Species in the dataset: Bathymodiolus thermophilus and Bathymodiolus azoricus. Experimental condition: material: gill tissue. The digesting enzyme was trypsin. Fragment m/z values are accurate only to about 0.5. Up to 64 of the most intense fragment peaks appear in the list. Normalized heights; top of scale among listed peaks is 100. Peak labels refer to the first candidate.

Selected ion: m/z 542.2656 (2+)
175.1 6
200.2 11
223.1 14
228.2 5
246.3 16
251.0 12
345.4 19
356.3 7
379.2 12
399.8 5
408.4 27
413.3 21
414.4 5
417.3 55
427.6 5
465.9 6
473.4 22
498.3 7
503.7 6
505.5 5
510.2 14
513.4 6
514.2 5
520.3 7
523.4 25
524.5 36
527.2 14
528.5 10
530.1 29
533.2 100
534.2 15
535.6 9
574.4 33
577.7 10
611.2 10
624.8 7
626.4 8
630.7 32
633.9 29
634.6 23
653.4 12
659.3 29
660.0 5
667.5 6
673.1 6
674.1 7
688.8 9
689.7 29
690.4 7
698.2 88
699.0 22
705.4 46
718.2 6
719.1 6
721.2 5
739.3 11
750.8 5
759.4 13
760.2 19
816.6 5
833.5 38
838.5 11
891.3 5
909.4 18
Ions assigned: y1 +R (175.1); y2 +A (246.3); y3 +V (345.4); y4 +Q (473.4); y5 +T (574.4); y6 +M (705.4); y7 +Q (833.5); y7^2+ (417.3); b2 +SY (251.0); b3 +Q (379.2); b4 +M (510.2); b5 +T (611.2); b6 +Q (739.3); b7 +V (838.5); b8 +A (909.4); y2-18 (228.2); y7-17 (816.6); a2 (223.1); parent-18^2+ (533.2)
Possible peptides:
#1 SYQMTQVAR	0.99
Precursor error: -1.1 ppm
Backbone bonds with an ion: 7 of 8
Neutral mass: 1082.517 Da